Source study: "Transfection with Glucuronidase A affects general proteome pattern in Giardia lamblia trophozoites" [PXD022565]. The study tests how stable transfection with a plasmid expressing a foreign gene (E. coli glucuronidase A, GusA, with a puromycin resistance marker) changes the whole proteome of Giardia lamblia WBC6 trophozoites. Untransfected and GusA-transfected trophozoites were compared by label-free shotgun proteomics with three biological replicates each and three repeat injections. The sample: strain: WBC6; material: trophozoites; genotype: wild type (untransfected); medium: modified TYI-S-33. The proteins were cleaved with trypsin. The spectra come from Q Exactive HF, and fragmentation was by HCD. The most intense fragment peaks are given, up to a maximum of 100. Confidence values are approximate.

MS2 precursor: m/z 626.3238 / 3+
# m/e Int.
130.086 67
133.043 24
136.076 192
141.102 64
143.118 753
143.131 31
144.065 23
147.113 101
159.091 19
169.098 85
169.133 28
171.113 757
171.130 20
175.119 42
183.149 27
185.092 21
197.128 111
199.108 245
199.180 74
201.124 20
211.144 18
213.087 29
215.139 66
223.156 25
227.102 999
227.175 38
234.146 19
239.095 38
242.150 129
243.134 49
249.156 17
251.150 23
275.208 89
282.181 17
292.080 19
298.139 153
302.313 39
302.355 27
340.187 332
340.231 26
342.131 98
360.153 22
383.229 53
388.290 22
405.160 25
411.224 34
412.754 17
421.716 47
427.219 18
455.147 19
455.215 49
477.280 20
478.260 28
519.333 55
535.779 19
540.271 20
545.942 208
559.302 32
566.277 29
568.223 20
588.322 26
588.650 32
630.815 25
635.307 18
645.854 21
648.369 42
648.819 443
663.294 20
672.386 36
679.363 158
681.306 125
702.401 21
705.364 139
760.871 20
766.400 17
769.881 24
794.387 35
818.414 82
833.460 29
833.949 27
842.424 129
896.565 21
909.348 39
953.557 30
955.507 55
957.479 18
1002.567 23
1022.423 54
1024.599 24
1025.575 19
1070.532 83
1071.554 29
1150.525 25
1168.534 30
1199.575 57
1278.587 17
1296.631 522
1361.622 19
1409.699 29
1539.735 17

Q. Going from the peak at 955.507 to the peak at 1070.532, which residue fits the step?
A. Between the peaks lies a gap of 115.025, matching aspartate (D), for which the residue mass is 115.027.

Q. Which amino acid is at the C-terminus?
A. K = lysine.

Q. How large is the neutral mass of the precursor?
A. That works out to 1875.950 Da: (m/z − 1.00728) × 3.

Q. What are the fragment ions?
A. y1 +K 147.113, y2 +K 275.208, y3 +I 388.290, y4 +M 519.333, y5 +C(+57.02) 679.363, y5^2+ 340.187, y6 +Y 842.424, y6^2+ 421.716, y7 +L 955.507, y7^2+ 478.260, y8 +D 1070.532, y8^2+ 535.779, y9 +E 1199.575, y10 +P 1296.631, y10^2+ 648.819, y11 +I 1409.699, y11^2+ 705.364, y12^2+ +E 769.881, y13^2+ +P 818.414, y13^3+ 545.942, b2 +GL 171.113, b3 +A 242.150, y1-17 130.086, y12-18^2+ 760.871, a2 143.118, internal AP-28 141.102, internal AP 169.098, internal IP-28 183.149, internal PE-28 199.108, internal IP 211.144, internal EI-28 215.139, internal PE 227.102, internal EI 243.134, internal LAP 282.181, internal C(+57.02)M 292.080, internal APE 298.139, internal PED 342.131, internal C(+57.02)MI 405.160, internal LAPE 411.224, internal IPED 455.215, internal PEIPE 566.277, internal LYC(+57.02)M 568.223, internal PEIPED 681.306, immonium C(cam) 133.043, immonium Y 136.076

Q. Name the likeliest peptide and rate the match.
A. GLAPEIPEDLYC(+57.02)MIKK [very strong]